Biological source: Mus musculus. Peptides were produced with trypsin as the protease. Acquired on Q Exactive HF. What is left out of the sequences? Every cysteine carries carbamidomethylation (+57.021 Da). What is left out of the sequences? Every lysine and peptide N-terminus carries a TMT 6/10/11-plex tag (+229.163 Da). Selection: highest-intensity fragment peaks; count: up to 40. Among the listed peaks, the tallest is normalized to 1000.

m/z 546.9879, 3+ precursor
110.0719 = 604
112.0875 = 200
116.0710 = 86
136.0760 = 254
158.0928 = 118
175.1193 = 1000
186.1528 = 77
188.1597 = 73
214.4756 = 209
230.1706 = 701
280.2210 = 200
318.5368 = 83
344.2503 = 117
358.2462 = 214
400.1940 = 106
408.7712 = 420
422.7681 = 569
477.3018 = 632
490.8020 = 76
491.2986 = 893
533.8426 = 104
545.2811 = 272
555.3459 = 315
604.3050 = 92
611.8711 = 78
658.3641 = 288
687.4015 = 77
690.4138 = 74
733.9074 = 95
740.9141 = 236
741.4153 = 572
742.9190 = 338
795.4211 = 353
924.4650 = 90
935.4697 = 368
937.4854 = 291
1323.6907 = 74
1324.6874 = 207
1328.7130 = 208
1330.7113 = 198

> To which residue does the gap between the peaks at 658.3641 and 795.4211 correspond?
The peaks are 137.0570 apart, matching histidine (H) with residue mass 137.0589.

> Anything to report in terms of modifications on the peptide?
The answer is no.

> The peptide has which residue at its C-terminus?
Arginine, i.e. R.

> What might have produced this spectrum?
KQEHLQNQR
Estimated confidence: firm

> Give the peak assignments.
y1	175.1193
b4++	491.2986
cleaved tag	230.1706
Imm-H	110.0719
b3++	422.7681
y6	795.4211
y5	658.3641
y4	545.2811
b2++	358.2462
Imm-R-NH3	112.0875
y1-NH3	158.0928
y3-NH3	400.1940
y7	924.4650
b6++	611.8711

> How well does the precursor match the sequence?
Theory gives m/z 546.9862; the error is then +3.1 ppm.

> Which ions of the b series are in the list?
b2, b3, b4 and b6.